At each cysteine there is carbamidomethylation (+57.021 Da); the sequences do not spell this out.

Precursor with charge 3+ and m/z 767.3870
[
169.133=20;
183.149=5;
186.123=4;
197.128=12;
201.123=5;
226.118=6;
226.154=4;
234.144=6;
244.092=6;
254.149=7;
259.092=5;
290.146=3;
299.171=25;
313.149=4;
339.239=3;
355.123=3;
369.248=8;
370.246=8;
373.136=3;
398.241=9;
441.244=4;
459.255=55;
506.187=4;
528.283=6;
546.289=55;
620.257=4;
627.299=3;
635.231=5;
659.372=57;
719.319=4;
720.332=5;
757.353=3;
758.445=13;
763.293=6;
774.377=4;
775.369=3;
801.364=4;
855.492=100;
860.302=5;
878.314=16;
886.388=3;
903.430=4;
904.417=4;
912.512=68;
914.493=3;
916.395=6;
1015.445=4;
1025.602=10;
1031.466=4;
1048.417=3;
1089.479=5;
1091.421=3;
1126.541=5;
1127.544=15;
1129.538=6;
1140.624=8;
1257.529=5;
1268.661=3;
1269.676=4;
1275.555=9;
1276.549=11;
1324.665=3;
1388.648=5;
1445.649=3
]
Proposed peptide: ALNVN(deam)GGFEEGADLGPVISPQSK [good]
Formula: C100H158N26O36
Mass error: +2.6 ppm
Share of listed intensity explained: 80%
Bonds covered: 16 of 22
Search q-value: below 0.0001
From protein: methylmalonate-semialdehyde dehydrogenase (CoA acylating) (SMACR_04851, A0A8S8ZY10)
Location: 392-414
Annotation:
- y2+ +SK, 234.144
- y4+ +PQ, 459.255
- y5+ +S, 546.289
- y6+ +I, 659.372
- y7+ +V, 758.445
- y8+ +P, 855.492
- y9+ +G, 912.512
- y10+ +L, 1025.602
- y11+ +D, 1140.624
- y13+ +GA, 1268.661
- b3+ +ALN, 299.171
- b4+ +V, 398.241
- b7+ +N(deam)GG, 627.299
- b8+ +F, 774.377
- b9+ +E, 903.430
- b11+ +EG, 1089.479
- b13+ +AD, 1275.555
- b14+ +L, 1388.648
- b15+ +G, 1445.649
- y4-H2O+, 441.244
- y5-H2O+, 528.283
- b8-NH3+, 757.353
- b9-NH3+, 886.388
- b10-NH3+, 1015.445
- b13-H2O+, 1257.529
- a4+, 370.246
- int PV-CO, 169.133
- int PV, 197.128
- int IS, 201.123
- int PQ, 226.118
- int GAD, 244.092
- int GPV, 254.149
- int EE, 259.092
- int SPQ, 313.149
- int EGAD, 373.136
- b13+ M+1, 1276.549

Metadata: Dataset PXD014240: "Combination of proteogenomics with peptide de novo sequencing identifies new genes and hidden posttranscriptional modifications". Derived from Sordaria macrospora. Experimental condition: strain: R19027 (wild type); genotype: wild type; genome: PRJNA391581; material: mycelium; time: 7 days; medium: BMM liquid medium; method: trypsin digestion, pH 8. The peptides result from digestion with trypsin.